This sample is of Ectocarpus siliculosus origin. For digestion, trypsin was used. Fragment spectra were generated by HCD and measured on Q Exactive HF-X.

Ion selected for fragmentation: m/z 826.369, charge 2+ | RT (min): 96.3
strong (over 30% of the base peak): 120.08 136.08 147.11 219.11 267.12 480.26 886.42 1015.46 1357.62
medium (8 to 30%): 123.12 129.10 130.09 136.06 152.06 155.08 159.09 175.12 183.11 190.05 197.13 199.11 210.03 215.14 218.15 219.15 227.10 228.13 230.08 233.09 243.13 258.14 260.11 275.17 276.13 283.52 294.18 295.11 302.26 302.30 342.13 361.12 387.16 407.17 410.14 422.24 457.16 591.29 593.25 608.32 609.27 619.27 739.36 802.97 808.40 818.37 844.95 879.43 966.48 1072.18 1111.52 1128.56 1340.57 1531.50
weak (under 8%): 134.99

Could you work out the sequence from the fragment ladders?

Precursor at m/z 826.369 and 2+, hence neutral mass 1650.723 Da.

y series, read from the C-terminus, beginning at water plus a proton (19.018):
y1 147.11: +128.09 = K
y2 294.18: +147.07 = F
y3 480.26: +186.08 = W
y4 608.32: +128.06 = Q
y5 739.36: +131.04 = M
y6 886.42: +147.06 = F
y7 1015.46: +129.04 = E
y8 1128.56: +113.10 = L/I
y10 1357.62: +229.06 = a gap consistent with D + N
Mass difference, last y ion to MH+: 294.11 = a gap consistent with F + M(+15.99), or M + Y

Reading from the N-terminal end, the b series starts at a proton (1.007):
b2 295.11: +294.10 = a gap consistent with F + M(+15.99), or M + Y
b3 410.14: +115.03 = D

Between the cleavages of b 410.14 and y 1128.56, by the precursor mass: 114.04 = N

What the steps support is [294.10]DNLEFMQWFK; they leave the rest open. Read L as L or I.

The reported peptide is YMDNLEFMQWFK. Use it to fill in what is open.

294.10 = YM (calculated 294.104)
Peptide mass: 1650.721 Da (calculated).

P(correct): 99%
Labelled peaks:
  147.11 y1
  294.18 y2
  480.26 y3
  608.32 y4
  739.36 y5
  886.42 y6
  1015.46 y7
  1128.56 y8
  1357.62 y10
  295.11 b2
  410.14 b3
  129.10 y1-H2O
  130.09 y1-NH3
  591.29 y4-NH3
  1111.52 y8-NH3
  619.27 b5-H2O
  267.12 a2
  215.14 int. LE-CO
  228.13 int. NL
  230.08 int. DN
  243.13 int. LE
  260.11 int. MQ
  361.12 int. MDN
  407.17 int. FMQ
  593.25 int. FMQW
  120.08 imm F
  136.08 imm Y
  159.09 imm W